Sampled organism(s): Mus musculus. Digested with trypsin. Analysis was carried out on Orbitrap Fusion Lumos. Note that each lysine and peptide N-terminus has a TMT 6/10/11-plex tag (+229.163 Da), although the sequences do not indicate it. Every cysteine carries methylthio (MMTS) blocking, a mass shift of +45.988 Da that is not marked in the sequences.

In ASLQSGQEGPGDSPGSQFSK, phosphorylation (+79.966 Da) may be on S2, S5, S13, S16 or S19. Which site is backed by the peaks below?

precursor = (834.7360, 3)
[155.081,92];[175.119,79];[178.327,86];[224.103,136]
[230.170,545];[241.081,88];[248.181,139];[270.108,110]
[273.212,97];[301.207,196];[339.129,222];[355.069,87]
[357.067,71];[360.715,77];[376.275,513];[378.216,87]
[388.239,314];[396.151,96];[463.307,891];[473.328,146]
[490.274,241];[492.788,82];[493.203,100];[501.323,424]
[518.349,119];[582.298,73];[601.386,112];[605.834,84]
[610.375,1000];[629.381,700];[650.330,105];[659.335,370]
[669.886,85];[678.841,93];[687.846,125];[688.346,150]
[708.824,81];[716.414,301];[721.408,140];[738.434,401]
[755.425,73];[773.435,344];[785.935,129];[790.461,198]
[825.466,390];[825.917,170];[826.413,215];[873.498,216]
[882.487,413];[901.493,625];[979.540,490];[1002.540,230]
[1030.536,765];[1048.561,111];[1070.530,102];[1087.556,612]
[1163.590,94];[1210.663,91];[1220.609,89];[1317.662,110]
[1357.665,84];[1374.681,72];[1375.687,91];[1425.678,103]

Modified at S13: ASLQSGQEGPGDS(+79.97)PGSQFSK. On the basis of y5 at 825.466, y6 at 882.487 and y7 at 979.540, the site that fits is S13, not S16. Checked against y2 at 463.307, y3 at 610.375 and y7 at 979.540: S13 fits, no fit for S19. Supporting ion data: b7 at 901.493, b8 at 1030.536 and b9 at 1087.556. Fit: S13, not S5.

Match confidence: 99%
What each peak is:
| m/z | ion |
|---|---|
| 610.375 | y3 |
| 463.307 | y2 |
| 1030.536 | b8 |
| 629.381 | b4 |
| 901.493 | b7 |
| 1087.556 | b9 |
| 230.170 | whole tag |
| 376.275 | y1 |
| 979.540 | y7 |
| 501.323 | b3 |
| 882.487 | y6 |
| 738.434 | y4 |
| 825.466 | y5 |
| 659.335 | y11-H3PO4++ |
| 773.435 | b6 |
| 388.239 | b2 |
| 716.414 | b5 |
| 490.274 | y7++ |
| 1002.540 | a8 |
| 873.498 | a7 |
| 301.207 | b1 |
| 688.346 | y12-H3PO4++ isotope |
| 473.328 | a3 |
| 721.408 | y4-NH3 |
| 687.846 | y12-H3PO4++ |
| 601.386 | a4 |
| 1048.561 | y8-H3PO4 |
| 1317.662 | y11-H3PO4 |
| 270.108 | internal PGD |
| 1425.678 | b13-H3PO4 |
| 1070.530 | b9-NH3 |
| 273.212 | a1 |
| 1163.590 | y9-H3PO4 |
| 155.081 | internal GP |
| 1375.687 | y12-H3PO4 isotope |
| 1220.609 | y10-H3PO4 |
| 360.715 | y4-H2O++ |
| 582.298 | y9-H3PO4++ |
| 755.425 | b6-H2O |
| 1374.681 | y12-H3PO4 |